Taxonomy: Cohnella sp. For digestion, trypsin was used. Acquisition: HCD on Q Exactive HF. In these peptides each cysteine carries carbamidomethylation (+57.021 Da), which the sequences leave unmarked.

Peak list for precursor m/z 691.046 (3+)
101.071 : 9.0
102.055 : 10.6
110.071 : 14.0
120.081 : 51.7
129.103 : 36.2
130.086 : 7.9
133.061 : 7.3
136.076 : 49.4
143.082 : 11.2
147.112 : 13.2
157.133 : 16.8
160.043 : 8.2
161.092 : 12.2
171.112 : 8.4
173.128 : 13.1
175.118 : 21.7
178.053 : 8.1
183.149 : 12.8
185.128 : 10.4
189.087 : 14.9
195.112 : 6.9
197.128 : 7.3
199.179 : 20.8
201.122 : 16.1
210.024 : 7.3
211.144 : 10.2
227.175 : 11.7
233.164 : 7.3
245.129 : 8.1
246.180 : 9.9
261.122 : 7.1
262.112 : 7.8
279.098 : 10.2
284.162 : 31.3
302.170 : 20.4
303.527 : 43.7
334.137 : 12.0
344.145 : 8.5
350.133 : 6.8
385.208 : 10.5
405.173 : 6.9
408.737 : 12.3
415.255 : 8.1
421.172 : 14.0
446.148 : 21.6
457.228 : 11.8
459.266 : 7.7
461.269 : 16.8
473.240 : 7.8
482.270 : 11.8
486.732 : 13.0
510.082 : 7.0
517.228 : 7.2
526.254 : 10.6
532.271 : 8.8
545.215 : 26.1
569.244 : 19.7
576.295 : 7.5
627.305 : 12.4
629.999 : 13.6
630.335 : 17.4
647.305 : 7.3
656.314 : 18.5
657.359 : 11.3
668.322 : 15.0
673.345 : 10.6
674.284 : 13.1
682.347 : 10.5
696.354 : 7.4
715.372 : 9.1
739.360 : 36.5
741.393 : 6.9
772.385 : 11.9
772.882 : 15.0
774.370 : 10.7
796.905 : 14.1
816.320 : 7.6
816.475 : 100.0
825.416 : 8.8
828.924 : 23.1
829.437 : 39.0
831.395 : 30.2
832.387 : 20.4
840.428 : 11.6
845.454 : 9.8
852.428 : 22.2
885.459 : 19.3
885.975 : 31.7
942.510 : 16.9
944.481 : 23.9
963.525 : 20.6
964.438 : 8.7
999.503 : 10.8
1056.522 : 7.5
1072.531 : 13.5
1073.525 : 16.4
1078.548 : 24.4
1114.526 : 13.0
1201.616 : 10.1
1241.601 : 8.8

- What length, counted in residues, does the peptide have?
  The peptide has 18 residues.

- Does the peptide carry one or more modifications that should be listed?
  None.

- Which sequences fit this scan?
  TSIILDDIKQLGFTYSTR, probability 99%

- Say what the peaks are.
  m/z 101.071: Q immonium
m/z 120.081: F immonium
m/z 136.076: Y immonium
m/z 161.092: a2
m/z 175.118: y1
m/z 189.087: b2
m/z 284.162: b3-H2O
m/z 302.170: b3
m/z 344.145: internal-LDD
m/z 415.255: b4
m/z 457.228: internal-ILDD
m/z 526.254: y4
m/z 627.305: y5
m/z 657.359: y11++
m/z 772.385: y13++
m/z 772.882: y13++ M+1
m/z 774.370: y6
m/z 828.924: y14++
m/z 831.395: y7
m/z 885.459: y15++
m/z 944.481: y8
m/z 1072.531: y9
m/z 1073.525: y9 M+1

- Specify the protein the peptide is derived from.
  DNA-directed RNA polymerase subunit beta' (rpoC, A0ABT6T964, Cohnella hashimotonis), residues 637 to 654.

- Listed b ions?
  b2, b3 and b4.

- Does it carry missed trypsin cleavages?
  Yes, 1; the enzyme did not cut after K9.

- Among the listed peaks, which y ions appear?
  y1, y4, y5, y6, y7, y8, y9, y11, y13, y14 and y15.